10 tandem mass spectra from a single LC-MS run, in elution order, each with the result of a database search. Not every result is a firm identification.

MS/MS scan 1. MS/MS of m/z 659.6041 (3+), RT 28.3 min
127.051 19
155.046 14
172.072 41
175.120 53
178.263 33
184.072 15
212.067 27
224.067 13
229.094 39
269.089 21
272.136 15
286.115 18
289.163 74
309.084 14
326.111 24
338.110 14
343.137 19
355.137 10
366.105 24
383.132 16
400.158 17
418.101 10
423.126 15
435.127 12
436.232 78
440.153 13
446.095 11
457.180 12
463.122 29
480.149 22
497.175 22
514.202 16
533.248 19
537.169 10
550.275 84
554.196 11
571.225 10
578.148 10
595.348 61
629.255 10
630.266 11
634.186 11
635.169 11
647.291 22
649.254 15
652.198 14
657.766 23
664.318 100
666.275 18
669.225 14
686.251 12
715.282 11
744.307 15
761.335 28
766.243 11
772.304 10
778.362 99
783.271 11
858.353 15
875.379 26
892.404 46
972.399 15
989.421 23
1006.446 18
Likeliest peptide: GNNNNN[Deamidated]GGGGNNNNNNFNR (0.85)
Matched peaks: 155.046 b2-NH3, 172.072 b2, 175.120 y1, 229.094 internal-NN, 269.089 b3-NH3, 272.136 y2-NH3, 286.115 b3, 289.163 y2, 343.137 internal-NNN, 383.132 b4-NH3, 400.158 b4, 436.232 y3, 457.180 internal-NNNN, 497.175 b5-NH3, 514.202 b5, 533.248 y4-NH3, 550.275 y4, 647.291 y5-NH3, 664.318 y5, 666.275 y13-NH3++, 669.225 b7-NH3, 686.251 b7, 761.335 y6-NH3, 778.362 y6, 783.271 b9-NH3, 875.379 y7-NH3, 892.404 y7, 989.421 y8-NH3, 1006.446 y8

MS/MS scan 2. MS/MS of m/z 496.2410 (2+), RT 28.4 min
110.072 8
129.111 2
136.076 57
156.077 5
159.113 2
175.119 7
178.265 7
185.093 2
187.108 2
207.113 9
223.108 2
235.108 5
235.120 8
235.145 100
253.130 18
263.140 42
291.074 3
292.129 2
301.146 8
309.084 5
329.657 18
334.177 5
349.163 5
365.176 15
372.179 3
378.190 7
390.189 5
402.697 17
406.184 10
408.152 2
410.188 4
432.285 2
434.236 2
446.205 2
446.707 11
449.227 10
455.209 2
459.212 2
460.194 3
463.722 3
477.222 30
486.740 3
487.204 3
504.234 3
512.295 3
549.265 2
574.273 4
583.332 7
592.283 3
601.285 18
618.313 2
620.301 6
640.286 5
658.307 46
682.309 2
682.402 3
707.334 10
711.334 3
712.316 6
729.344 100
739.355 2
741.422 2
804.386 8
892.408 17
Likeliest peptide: VYAGPNHPH (0.99)
Matched peaks: 110.072 imm H, 136.076 imm Y, 156.077 y1, 207.113 internal-YA-CO, 235.108 internal-YA, 235.120 y2-H2O, 235.145 a2, 253.130 y2, 263.140 b2, 292.129 internal-YAG, 301.146 y5++, 329.657 y6++, 334.177 b3, 349.163 internal-PNH, 365.176 y7++, 372.179 y3-H2O, 390.189 y3, 406.184 internal-GPNH, 446.707 y8++, 487.204 y4-NH3, 504.234 y4, 601.285 y5, 658.307 y6, 712.316 y7-NH3, 729.344 y7, 739.355 b7, 892.408 y8

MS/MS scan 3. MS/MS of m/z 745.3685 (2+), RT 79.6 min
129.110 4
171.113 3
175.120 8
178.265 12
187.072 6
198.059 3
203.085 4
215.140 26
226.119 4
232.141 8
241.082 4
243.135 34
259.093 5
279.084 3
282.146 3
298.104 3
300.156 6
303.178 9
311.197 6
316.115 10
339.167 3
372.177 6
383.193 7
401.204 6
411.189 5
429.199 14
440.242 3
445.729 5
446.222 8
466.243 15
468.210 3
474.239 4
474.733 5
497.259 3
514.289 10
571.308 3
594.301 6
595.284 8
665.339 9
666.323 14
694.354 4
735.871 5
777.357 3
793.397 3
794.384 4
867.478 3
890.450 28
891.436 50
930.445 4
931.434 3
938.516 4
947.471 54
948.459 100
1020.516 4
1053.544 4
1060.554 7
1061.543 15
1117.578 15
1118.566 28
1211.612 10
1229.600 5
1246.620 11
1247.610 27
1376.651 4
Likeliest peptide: IEEGLGPQAQ[Deamidated]YAGR (0.80); or IEEGLGPQ[Deamidated]AQYAGR (0.15)
The doubt is over which residue is modified.
Matched peaks (best match): 171.113 internal-GL, 175.120 y1, 187.072 internal-EG, 215.140 a2, 226.119 internal-PQ, 232.141 y2, 241.082 internal-EE-H2O, 243.135 b2, 259.093 internal-EE, 282.146 internal-EGL-H2O, 298.104 internal-EEG-H2O, 300.156 internal-EGL, 303.178 y3, 316.115 internal-EEG, 372.177 b3, 401.204 a4, 411.189 b4-H2O, 429.199 b4, 446.222 y8++, 466.243 y4, 474.733 y9++, 595.284 y5, 666.323 y6, 777.357 y7-NH3, 794.384 y7, 891.436 y8, 931.434 y9-NH3, 948.459 y9, 1061.543 y10, 1118.566 y11, 1229.600 y12-H2O, 1247.610 y12, 1376.651 y13

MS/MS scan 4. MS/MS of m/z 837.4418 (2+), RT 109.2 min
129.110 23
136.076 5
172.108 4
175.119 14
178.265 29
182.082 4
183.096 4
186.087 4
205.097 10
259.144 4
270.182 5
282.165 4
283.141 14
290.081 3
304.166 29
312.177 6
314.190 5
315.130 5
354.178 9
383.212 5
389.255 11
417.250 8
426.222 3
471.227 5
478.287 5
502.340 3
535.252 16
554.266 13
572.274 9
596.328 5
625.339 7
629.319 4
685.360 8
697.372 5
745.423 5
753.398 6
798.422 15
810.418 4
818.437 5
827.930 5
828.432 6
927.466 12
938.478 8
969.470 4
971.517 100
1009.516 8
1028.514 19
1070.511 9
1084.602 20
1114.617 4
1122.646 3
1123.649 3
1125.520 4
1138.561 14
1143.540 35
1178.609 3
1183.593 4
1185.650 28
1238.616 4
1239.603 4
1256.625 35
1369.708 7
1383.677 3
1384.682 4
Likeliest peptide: FGVILDTETTGLNHR at M+1 (0.99)
Matched peaks: 175.119 y1, 205.097 b2, 270.182 internal-GVI, 304.166 b3, 312.177 y2, 389.255 a4, 417.250 b4, 426.222 y3, 572.274 y10++, 596.328 y5, 685.360 y12++, 697.372 y6, 798.422 y7, 827.930 precursor-H2O++, 828.432 precursor-NH3++, 927.466 y8, 1028.514 y9, 1125.520 y10-H2O, 1143.540 y10, 1238.616 y11-H2O, 1239.603 y11-NH3, 1256.625 y11, 1369.708 y12

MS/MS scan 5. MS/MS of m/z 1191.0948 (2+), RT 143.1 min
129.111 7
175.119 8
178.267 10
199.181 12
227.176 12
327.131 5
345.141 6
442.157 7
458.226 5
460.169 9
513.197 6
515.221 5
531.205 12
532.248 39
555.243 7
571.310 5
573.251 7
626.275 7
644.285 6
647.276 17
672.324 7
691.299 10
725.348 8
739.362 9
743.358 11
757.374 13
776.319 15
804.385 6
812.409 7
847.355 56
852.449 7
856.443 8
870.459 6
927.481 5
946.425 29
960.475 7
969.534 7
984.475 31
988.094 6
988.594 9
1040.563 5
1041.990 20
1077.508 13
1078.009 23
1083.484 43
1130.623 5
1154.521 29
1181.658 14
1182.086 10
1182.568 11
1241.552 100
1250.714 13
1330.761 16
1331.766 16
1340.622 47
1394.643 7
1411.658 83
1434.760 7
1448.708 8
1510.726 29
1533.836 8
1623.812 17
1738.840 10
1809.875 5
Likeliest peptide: LLAN[Deamidated]GTADLVAVSAHVAEDQNRD at M+1 (0.90)
Matched peaks: 199.181 a2, 227.176 b2, 345.141 internal-AN[Deamidated]GT, 515.221 y4-NH3, 532.248 y4, 571.310 b6, 647.276 y5, 739.362 b8-H2O, 757.374 b8, 776.319 y6, 812.409 y15++, 847.355 y7, 852.449 b9-H2O, 870.459 b9, 946.425 y8, 969.534 b10, 984.475 y19++, 1040.563 b11, 1041.990 y20++, 1077.508 y21++, 1078.009 y21++ isotope, 1083.484 y9, 1154.521 y10, 1182.086 precursor-NH3++, 1241.552 y11, 1340.622 y12, 1394.643 y13-NH3, 1411.658 y13, 1434.760 b15, 1510.726 y14, 1533.836 b16, 1623.812 y15, 1738.840 y16, 1809.875 y17

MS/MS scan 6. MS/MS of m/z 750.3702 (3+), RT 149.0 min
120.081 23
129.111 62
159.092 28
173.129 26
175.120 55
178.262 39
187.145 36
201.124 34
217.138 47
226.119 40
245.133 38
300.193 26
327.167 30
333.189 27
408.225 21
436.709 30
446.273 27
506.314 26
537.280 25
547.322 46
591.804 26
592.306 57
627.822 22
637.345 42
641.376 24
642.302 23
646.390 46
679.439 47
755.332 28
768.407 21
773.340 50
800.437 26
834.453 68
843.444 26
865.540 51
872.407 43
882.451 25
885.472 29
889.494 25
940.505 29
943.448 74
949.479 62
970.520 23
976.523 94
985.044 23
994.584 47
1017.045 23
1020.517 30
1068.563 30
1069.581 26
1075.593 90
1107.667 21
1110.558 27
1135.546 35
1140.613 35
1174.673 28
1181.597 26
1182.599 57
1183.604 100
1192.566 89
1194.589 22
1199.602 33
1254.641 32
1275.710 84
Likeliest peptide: NHFAATMVALGDADGMVTGITR at M+1 (0.99)
Matched peaks: 120.081 imm F, 175.120 y1, 436.709 b8++, 446.273 y4, 547.322 y5, 642.302 b6, 646.390 y6, 755.332 b7-H2O, 773.340 b7, 834.453 y8, 872.407 b8, 943.448 b9, 949.479 y9, 1020.517 y10, 1135.546 y11, 1192.566 y12

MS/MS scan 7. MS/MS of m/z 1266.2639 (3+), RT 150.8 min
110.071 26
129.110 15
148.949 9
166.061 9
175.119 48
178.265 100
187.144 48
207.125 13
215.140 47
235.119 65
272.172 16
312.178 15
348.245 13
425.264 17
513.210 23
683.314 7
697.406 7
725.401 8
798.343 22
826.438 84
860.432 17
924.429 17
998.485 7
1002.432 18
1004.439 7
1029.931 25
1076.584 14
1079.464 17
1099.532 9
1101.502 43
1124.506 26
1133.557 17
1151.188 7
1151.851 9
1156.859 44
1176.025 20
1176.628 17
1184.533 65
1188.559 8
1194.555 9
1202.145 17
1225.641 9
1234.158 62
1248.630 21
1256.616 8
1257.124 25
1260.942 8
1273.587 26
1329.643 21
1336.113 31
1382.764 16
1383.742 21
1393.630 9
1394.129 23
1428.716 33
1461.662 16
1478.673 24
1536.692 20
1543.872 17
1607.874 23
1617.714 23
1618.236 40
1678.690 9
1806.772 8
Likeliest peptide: TILPHYDGIDGFVPIVHDQGC[Carbamidomethyl]GMSSTGDGMNVLHR at M+1 (0.99)
Matched peaks: 110.071 imm H, 175.119 y1, 187.144 a2, 207.125 internal-PH-CO, 215.140 b2, 235.119 internal-PH, 312.178 y2, 425.264 y3, 513.210 internal-PHYD, 683.314 internal-PHYDGI, 697.406 a6, 725.401 b6, 826.438 y7, 924.429 y8-NH3, 998.485 y9, 1029.931 y19++, 1079.464 y20++, 1099.532 y10, 1156.859 y32+++, 1176.025 y22-NH3++, 1184.533 y22++, 1194.555 y33+++, 1273.587 y12, 1329.643 b12, 1336.113 y25++, 1393.630 y26++, 1394.129 y26++ isotope, 1428.716 b13, 1461.662 y14, 1478.673 y28++, 1617.714 y30++, 1806.772 y17

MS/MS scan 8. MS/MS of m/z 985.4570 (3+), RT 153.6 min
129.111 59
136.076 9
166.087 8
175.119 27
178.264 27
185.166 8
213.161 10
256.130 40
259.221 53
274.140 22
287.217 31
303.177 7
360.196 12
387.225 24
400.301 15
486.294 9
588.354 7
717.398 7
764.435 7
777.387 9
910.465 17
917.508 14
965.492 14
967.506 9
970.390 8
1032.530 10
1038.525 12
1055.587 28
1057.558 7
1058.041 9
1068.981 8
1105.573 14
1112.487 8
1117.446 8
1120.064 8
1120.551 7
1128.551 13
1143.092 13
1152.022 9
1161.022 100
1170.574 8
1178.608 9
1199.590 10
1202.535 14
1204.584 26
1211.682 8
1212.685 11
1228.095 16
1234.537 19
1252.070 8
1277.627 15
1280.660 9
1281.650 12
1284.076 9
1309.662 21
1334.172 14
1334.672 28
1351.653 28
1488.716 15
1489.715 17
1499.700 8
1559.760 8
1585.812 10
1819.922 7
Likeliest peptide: SSVLVM[Oxidation]PSFDDEAAHFGDDSIEATIQR at M+1 (0.99)
Matched peaks: 175.119 y1, 256.130 b3-H2O, 274.140 b3, 303.177 y2, 360.196 internal-LVM[Oxidation], 387.225 b4, 486.294 b5, 588.354 y5, 717.398 y6, 917.508 y8, 1032.530 y9, 1068.981 y19++, 1112.487 y20++, 1152.022 y21-H2O++, 1161.022 y21++, 1202.535 y22-CH4SO++, 1204.584 y11, 1234.537 y22++, 1252.070 y23-CH4SO++, 1284.076 y23++, 1351.653 y12, 1488.716 y13, 1489.715 y13 isotope, 1559.760 y14

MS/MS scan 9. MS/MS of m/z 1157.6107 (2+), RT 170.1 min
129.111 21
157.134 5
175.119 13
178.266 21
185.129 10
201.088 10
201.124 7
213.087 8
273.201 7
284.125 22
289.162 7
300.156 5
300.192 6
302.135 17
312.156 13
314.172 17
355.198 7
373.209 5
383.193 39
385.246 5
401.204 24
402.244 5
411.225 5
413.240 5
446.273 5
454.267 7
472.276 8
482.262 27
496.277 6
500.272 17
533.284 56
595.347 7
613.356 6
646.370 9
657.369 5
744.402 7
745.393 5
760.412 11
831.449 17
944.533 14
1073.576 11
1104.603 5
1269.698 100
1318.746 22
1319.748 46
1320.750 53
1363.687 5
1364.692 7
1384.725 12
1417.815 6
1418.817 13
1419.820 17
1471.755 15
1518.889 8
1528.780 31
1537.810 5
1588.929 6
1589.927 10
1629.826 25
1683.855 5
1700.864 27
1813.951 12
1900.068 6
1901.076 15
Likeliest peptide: AETVVIATGSDPVELANLPFGGR at M+1 (0.99)
Matched peaks: 157.134 internal-IA-CO, 175.119 y1, 185.129 internal-IA, 201.088 b2, 201.124 internal-TV, 213.087 internal-DP, 284.125 b3-H2O, 289.162 y3, 300.192 internal-TVV, 302.135 b3, 312.156 internal-DPV, 314.172 internal-ELA, 373.209 a4, 383.193 b4-H2O, 385.246 internal-VIAT, 401.204 b4, 413.240 internal-VELA, 472.276 a5, 482.262 b5-H2O, 500.272 b5, 533.284 y5, 595.347 b6-H2O, 613.356 b6, 646.370 y6, 760.412 y7, 831.449 y8, 944.533 y9, 1073.576 y10, 1269.698 y12, 1384.725 y13, 1471.755 y14, 1528.780 y15, 1629.826 y16, 1700.864 y17, 1813.951 y18

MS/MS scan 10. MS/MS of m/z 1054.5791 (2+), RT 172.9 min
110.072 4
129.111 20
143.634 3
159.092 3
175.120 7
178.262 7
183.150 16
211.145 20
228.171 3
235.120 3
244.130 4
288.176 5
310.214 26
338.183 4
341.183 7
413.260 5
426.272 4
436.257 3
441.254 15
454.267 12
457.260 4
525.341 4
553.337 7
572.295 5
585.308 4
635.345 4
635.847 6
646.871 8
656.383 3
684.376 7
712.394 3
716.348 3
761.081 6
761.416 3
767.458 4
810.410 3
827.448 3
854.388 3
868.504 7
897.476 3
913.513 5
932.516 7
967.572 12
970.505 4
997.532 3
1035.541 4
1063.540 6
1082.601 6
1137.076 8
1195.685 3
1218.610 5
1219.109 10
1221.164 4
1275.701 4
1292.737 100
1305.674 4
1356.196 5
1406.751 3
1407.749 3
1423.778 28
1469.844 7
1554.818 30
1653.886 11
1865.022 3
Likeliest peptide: SGVPIVMMPLDVTHQLLTR at M+1 (0.99)
Matched peaks: 110.072 imm H, 175.120 y1, 183.150 internal-PI-CO, 211.145 internal-PI, 244.130 b3, 310.214 internal-VPI, 338.183 internal-VTH, 341.183 b4, 426.272 a5, 436.257 b5-H2O, 441.254 internal-PIVM, 454.267 b5, 525.341 a6, 553.337 b6, 572.295 internal-PIVMM, 646.871 y11++, 656.383 a7, 684.376 b7, 712.394 y12++, 767.458 y6, 827.448 y14++, 868.504 y7, 932.516 y16++, 967.572 y8, 1082.601 y9, 1195.685 y10, 1275.701 y11-NH3, 1292.737 y11, 1406.751 y12-NH3, 1407.749 y12-NH3 isotope, 1423.778 y12, 1554.818 y13, 1653.886 y14

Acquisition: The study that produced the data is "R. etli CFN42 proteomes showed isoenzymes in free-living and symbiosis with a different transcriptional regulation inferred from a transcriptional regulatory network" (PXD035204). The sample was sourced from Rhizobium etli CFN 42. Cells lysed in urea/CHAPS, reduced, alkylated with IAA, ethanol-precipitated, lysines chemically acetylated, trypsin-digested, SDC removed; nano-LC-MS/MS on Orbitrap, MaxQuant label-free identification. For digestion, trypsin was used. Instrument: LTQ (fragmentation by HCD).